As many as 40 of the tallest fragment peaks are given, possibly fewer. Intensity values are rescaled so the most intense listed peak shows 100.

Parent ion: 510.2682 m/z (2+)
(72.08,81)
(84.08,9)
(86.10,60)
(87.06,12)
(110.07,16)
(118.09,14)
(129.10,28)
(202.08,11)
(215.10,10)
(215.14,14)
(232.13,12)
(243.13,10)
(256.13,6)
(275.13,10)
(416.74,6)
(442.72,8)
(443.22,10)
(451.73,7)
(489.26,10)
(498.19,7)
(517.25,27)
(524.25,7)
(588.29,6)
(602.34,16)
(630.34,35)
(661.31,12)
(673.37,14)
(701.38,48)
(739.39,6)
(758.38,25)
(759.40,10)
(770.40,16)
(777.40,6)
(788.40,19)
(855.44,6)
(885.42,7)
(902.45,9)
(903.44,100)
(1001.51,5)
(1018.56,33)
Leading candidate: IEHHLASNV
Certainty: 0.99
Mods: none; Mass error: +2.2 ppm; Share of listed intensity explained: 66%; Bonds covered: 6 of 8; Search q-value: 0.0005; Protein's organism: Homo sapiens
Ions assigned: 72.08 (imm(V)), 86.10 (imm(L/I)), 87.06 (imm(N)), 110.07 (imm(H)), 118.09 (y1), 202.08 (internal SN), 215.10 (y2-NH3), 215.14 (a2), 232.13 (y2), 243.13 (b2), 275.13 (internal HH), 442.72 (b8-H2O++), 443.22 (b8-NH3++), 451.73 (b8++), 489.26 (a4), 517.25 (b4), 602.34 (a5), 630.34 (b5), 673.37 (a6), 701.38 (b6), 759.40 (y7-H2O), 770.40 (b7-H2O), 777.40 (y7), 788.40 (b7), 885.42 (b8-NH3), 902.45 (b8)

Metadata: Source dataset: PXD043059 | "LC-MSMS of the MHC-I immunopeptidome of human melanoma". Organism of origin: Homo sapiens. Sample details: extract: MHC class I immunoprecipitated peptides. Undigested sample; no protease applied. The experiment used orbitrap as its mass spectrometer.